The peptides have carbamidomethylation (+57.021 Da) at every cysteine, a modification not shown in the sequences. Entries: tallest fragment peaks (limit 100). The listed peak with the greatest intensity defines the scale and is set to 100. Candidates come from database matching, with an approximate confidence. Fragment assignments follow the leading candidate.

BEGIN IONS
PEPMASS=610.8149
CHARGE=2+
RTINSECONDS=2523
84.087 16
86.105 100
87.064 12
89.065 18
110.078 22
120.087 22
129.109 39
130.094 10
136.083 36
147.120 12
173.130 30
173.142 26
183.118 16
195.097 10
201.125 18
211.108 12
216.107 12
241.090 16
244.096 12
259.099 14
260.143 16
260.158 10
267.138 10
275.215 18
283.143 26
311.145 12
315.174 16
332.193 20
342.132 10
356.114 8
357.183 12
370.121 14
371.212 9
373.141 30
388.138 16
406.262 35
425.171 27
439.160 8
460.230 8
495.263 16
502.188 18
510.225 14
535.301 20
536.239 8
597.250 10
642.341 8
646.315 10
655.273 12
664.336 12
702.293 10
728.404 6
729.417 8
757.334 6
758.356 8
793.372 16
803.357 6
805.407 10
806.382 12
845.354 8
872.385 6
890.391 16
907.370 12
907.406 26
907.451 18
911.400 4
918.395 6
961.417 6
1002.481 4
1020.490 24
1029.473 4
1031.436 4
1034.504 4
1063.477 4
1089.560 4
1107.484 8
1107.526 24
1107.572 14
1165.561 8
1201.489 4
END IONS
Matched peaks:
y2 275.215
y3 406.262
y4 535.301
y5 664.336
y6 793.372
y7 907.406
y8 1020.490
y9 1107.526
b2 201.125
y5-H2O 646.315
y7-NH3 890.391
y8-H2O 1002.481
y9-H2O 1089.560
b2-H2O 183.118
a2 173.130
LNE internal 357.183
EEE-H2O internal 370.121
NEE internal 373.141
EEE internal 388.138
Putative IDs:
  ISLNEEEMKK | 99%
Modified residues: none
Calculated monoisotopic mass: 1219.6118 Da
Share of listed intensity explained: 29%
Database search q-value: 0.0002

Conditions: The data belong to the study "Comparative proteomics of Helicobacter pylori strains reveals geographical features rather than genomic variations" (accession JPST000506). Conditions of this sample: organism: Helicobacter pylori. Enzymatic digestion was performed using trypsin.